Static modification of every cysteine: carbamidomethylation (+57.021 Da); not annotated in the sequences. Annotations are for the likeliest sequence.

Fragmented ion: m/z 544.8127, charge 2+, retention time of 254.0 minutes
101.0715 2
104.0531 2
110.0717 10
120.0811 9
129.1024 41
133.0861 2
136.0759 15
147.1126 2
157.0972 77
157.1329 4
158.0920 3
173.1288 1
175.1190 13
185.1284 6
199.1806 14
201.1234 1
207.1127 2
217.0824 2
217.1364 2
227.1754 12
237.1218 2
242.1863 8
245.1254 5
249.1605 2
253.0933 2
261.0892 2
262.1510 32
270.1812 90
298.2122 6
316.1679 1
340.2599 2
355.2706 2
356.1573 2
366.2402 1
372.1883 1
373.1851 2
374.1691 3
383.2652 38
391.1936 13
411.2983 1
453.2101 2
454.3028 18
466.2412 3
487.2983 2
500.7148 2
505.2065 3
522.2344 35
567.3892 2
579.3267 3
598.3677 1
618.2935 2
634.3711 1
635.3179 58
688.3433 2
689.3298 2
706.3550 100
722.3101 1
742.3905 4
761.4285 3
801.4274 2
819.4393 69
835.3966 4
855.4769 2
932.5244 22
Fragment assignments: 104.0531 [M immonium], 129.1024 [a1], 157.0972 [b1], 157.1329 [internal LA-CO], 158.0920 [y1-NH3], 175.1190 [y1], 185.1284 [internal LA], 199.1806 [internal LL-CO], 217.0824 [internal ES], 227.1754 [internal LL], 242.1863 [a2], 245.1254 [y2-NH3], 261.0892 [internal ME], 262.1510 [y2], 270.1812 [b2], 298.2122 [internal LLA], 316.1679 [internal ALM], 355.2706 [a3], 373.1851 [y3-H2O], 374.1691 [y3-NH3], 383.2652 [b3], 391.1936 [y3], 411.2983 [internal LLAL], 454.3028 [b4], 505.2065 [y4-NH3], 522.2344 [y4], 567.3892 [b5], 618.2935 [y5-NH3], 635.3179 [y5], 688.3433 [y6-H2O], 689.3298 [y6-NH3], 706.3550 [y6], 801.4274 [y7-H2O], 819.4393 [y7], 932.5244 [y8]
Candidates: {"(+43.01)-LLLALMESR": "50%", "(+43.01)-LLLAIMESR": "50%"}

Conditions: Sample origin: Homo sapiens. Experimental condition: material: cell line; strain: SNU119. Cleavage enzyme: trypsin. Fragmentation: HCD.